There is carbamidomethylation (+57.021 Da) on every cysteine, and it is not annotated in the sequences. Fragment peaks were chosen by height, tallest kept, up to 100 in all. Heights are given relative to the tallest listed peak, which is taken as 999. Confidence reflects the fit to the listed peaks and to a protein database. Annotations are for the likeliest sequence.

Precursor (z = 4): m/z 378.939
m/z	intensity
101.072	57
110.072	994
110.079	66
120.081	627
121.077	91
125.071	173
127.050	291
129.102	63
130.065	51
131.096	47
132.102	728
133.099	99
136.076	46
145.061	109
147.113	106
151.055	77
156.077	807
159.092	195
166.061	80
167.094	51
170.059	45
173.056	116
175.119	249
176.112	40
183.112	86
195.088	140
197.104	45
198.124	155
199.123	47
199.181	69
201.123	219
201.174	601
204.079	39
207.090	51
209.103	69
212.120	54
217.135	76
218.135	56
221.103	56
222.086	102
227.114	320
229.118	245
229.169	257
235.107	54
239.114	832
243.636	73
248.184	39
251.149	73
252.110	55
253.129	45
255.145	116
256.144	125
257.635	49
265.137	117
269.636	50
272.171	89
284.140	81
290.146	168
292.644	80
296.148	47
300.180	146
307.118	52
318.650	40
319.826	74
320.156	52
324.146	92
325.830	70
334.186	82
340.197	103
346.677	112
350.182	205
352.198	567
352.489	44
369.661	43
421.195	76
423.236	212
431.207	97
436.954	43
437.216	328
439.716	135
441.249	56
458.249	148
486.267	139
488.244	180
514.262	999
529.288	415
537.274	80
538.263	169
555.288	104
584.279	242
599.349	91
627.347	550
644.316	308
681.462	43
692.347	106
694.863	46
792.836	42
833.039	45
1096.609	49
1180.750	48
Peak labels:
- H immonium, 110.072
- y1, 156.077
- W immonium, 159.092
- y2-H2O, 209.103
- b4++, 212.120
- b2-H2O, 221.103
- y2, 227.114
- b2, 239.114
- b5++, 269.636
- b8+++, 320.156
- y8+++, 325.830
- b3-H2O, 334.186
- y3, 340.197
- y6++, 346.677
- b3, 352.198
- int(PWH), 421.195
- b4, 423.236
- y7-NH3++, 431.207
- int(HLAD), 437.216
- y7++, 439.716
- y4, 441.249
- y8++, 488.244
- y5-H2O, 537.274
- b5, 538.263
- y5, 555.288
- y6, 692.347
Possible sequences:
1. THLADPWHNTIAH 0.99
Theoretical neutral mass: 1511.7270 Da | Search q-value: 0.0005 | Order taken from the database: T1-H2

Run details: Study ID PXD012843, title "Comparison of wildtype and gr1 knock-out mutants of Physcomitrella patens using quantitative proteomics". The specimen is from Physcomitrium patens. Cleaved with trypsin. Note that the data were acquired on Q Exactive with HCD fragmentation.